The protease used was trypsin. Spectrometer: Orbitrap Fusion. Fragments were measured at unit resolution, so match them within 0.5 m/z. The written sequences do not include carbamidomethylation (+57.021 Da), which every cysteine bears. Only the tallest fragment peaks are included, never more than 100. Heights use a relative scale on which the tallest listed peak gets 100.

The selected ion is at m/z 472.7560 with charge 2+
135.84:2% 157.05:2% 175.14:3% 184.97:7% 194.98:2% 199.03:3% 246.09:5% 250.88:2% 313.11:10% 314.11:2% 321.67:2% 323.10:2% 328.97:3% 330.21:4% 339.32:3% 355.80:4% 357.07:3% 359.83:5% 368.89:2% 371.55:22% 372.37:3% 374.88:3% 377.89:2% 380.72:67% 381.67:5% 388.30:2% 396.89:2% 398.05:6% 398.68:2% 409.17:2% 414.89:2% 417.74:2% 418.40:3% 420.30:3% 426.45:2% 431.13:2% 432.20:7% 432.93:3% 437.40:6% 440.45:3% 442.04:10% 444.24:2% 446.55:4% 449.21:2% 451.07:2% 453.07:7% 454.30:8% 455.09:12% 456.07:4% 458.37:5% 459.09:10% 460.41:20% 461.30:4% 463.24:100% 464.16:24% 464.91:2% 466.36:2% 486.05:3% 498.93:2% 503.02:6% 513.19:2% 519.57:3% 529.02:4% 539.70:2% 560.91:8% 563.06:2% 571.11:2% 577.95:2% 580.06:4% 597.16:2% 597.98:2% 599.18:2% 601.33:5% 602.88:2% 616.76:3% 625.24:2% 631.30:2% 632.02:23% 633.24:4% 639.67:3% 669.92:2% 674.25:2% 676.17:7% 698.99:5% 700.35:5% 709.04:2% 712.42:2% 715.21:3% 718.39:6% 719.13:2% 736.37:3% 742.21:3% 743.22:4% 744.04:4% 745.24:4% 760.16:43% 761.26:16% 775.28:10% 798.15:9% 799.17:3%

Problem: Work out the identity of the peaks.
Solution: {"246.09": "y(2) +VK", "503.02": "y(5) +ADA", "632.02": "y(6) +E", "760.16": "y(7) +Q", "380.72": "y(7)++", "184.97": "b(2) +AI", "313.11": "b(3) +Q", "442.04": "b(4) +E", "798.15": "b(8)", "742.21": "y(7)-H2O", "371.55": "y(7)-H2O++", "761.26": "y(7) iso1", "799.17": "b(8) iso1"}

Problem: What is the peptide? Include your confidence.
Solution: AIQEADAVK
Confidence: 0.99

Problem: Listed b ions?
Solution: b2, b3, b4 and b8.

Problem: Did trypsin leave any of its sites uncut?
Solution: No missed cleavages.

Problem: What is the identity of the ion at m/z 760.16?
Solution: The peak at m/z 760.16 is assigned to y(7), which represents the last 7 residues (QEADAVK), charge 1+.

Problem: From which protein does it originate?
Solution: NmrA-like domain-containing protein (KP509_02G102700, A0A8T2V979), residues 99 to 107.